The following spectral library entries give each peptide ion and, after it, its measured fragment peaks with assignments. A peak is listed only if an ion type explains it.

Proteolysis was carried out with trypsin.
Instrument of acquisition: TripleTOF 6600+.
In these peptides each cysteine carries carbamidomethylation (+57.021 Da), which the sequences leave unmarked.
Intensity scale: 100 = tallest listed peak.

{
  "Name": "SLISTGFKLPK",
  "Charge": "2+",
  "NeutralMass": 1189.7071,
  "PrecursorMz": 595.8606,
  "mz": [129.102, 147.115, 173.127, 201.123, 244.166, 314.206, 357.253, 401.246, 495.798, 689.425, 790.482, 834.467, 877.515, 947.557, 990.596, 1190.711],
  "intensity": [6, 1, 11, 16, 8, 6, 3, 2, 13, 6, 6, 2, 32, 6, 16, 100],
  "ion": ["y1-H2O", "y1", "a2", "b2", "y2", "b3", "y3", "b4", "y9++", "y6", "y7", "b8", "y8", "b9", "y9", "precursor"]
}
Assignment confidence: firm, 99%